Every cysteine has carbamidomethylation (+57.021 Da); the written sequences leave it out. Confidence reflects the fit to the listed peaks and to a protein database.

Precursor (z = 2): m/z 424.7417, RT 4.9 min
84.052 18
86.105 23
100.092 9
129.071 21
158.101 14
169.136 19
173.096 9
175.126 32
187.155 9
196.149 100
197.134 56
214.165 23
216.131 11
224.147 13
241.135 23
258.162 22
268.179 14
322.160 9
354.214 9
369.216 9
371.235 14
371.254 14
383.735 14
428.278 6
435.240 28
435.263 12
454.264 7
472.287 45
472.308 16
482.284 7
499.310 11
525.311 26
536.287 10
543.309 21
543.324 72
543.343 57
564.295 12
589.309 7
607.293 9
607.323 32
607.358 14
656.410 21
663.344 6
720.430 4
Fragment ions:
- y2, 322.160
- y3, 435.240
- y4-CH4SO, 472.287
- y4, 536.287
- y5-CH4SO, 543.324
- y5-H2O, 589.309
- y5, 607.323
- y6-CH4SO, 656.410
Ranked matches:
1) QIATIM[Oxidation]R	good
Modifications: oxidation on M6
Formula: C35H65N11O11S
Monoisotopic mass: 847.4586 Da
Error: +12.1 ppm
Bonds covered: 4 of 6
Organism: Helicobacter pylori
Precursor neutral mass: 847.469 Da

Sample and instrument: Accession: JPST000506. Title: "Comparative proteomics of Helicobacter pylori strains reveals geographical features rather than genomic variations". Conditions of this sample: organism: Helicobacter pylori. The proteins had been digested by trypsin.